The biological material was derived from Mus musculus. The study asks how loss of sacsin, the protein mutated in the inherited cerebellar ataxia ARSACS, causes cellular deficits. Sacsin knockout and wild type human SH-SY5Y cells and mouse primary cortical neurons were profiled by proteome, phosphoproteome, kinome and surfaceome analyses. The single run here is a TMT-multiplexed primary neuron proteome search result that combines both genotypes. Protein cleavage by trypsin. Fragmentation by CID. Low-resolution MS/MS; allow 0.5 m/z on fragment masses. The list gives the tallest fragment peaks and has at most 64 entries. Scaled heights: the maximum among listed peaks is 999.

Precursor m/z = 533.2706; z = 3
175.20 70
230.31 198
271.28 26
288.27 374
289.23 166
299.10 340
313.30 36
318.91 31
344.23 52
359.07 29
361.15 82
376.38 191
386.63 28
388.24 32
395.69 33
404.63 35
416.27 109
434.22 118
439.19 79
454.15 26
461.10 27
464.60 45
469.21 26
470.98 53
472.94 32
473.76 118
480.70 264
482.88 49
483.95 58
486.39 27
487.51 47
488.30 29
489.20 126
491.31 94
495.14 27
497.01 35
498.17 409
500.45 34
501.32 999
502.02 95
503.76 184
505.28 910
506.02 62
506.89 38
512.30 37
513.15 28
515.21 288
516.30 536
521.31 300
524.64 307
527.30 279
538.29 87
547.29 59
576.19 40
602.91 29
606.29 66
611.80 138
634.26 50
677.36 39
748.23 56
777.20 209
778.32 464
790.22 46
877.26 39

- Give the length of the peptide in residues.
  Peptide length = 10 residues.

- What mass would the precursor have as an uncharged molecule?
  1596.790 Da = 3 × (m/z − 1.00728).

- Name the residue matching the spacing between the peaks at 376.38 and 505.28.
  The interval measures 128.90 and matches glutamate (E), residue mass 129.04.

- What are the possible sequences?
  [TMT6plex]-EESSQSSEEK[TMT6plex] - 0.99

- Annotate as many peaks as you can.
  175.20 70 ?
230.31 198 ?
271.28 26 ?
288.27 374 b(3)(2+)
289.23 166 ?
299.10 340 ?
313.30 36 ?
318.91 31 ?
344.23 52 ?
359.07 29 ?
361.15 82 y(4)(2+)
376.38 191 y(1)
386.63 28 ?
388.24 32 ?
395.69 33 ?
404.63 35 ?
416.27 109 ?
434.22 118 ?
439.19 79 ?
454.15 26 ?
461.10 27 ?
464.60 45 ?
469.21 26 ?
470.98 53 ?
472.94 32 ?
473.76 118 b(7)-H2O(2+)
480.70 264 ?
482.88 49 ?
483.95 58 ?
486.39 27 ?
487.51 47 ?
488.30 29 ?
489.20 126 ?
491.31 94 ?
495.14 27 ?
497.01 35 ?
498.17 409 ?
500.45 34 ?
501.32 999 ?
502.02 95 ?
503.76 184 ?
505.28 910 y(2)
506.02 62 ?
506.89 38 ?
512.30 37 y(7)(2+)
513.15 28 ?
515.21 288 ?
516.30 536 ?
521.31 300 ?
524.64 307 ?
527.30 279 parent-H2O(3+)
538.29 87 b(8)-H2O(2+)
547.29 59 ?
576.19 40 ?
602.91 29 ?
606.29 66 ?
611.80 138 ?
634.26 50 ?
677.36 39 ?
748.23 56 ?
777.20 209 ?
778.32 464 ?
790.22 46 ?
877.26 39 ?

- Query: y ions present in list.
  y1, y2, y4 and y7.